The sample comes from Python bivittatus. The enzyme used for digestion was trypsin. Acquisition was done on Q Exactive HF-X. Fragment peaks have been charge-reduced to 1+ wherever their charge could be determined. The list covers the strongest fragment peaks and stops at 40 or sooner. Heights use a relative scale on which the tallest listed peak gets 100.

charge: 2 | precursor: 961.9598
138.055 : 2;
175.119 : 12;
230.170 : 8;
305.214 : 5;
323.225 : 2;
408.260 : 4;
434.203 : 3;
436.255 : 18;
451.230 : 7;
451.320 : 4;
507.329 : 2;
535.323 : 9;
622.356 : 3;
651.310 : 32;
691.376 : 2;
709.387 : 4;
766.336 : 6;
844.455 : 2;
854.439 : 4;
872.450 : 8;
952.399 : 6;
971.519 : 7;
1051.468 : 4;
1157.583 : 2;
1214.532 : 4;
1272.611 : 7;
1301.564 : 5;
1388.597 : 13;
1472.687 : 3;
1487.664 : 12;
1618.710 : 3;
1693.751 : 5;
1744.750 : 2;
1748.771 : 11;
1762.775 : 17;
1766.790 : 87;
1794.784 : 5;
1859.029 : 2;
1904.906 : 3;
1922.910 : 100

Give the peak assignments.
  175.119 y1
  305.214 intact tag
  408.260 a1
  434.203 y3-NH3
  436.255 b1
  451.230 y3
  507.329 a2
  535.323 b2
  622.356 b3
  651.310 y5
  691.376 b4-H2O
  709.387 b4
  766.336 y6
  844.455 a5
  854.439 b5-H2O
  872.450 b5
  952.399 y8
  971.519 b6
  1051.468 y9
  1157.583 b8
  1214.532 y10
  1272.611 b9
  1301.564 y11
  1388.597 y12
  1472.687 b11
  1487.664 y13
  1922.910 parent

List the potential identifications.
[TMTpro]-MVSSYVGEN[Deamidated]AEFER
How sure: secure, 99%
Runners-up: none

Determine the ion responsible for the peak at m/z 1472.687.
The ion at m/z 1472.687 is b11, corresponding to the first 11 residues (MVSSYVGENAE), charge 1+.

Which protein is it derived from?
Succinyl-CoA:3-ketoacid-coenzyme A transferase (OXCT1, A0A9F2KWL1), residues 122 to 135.